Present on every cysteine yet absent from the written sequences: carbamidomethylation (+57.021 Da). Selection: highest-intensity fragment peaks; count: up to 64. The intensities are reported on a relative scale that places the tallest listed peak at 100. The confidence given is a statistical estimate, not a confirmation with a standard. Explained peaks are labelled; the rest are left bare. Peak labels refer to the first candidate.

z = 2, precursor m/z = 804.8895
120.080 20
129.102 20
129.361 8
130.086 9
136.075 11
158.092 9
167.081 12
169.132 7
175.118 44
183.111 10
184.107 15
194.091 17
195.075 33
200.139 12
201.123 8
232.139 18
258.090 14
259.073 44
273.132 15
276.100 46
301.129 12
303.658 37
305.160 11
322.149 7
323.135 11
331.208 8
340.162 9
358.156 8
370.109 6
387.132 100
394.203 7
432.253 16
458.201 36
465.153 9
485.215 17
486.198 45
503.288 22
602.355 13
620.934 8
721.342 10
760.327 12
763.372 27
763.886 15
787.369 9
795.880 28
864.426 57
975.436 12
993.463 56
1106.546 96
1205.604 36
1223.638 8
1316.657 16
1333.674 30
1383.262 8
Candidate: unidentified
Observed mass: 1607.764 Da

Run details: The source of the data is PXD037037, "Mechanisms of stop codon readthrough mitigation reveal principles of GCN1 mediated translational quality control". Organisms in this study: Caenorhabditis elegans and Homo sapiens. Protease used: trypsin. Acquisition details: instrument Q Exactive HF, fragmentation HCD.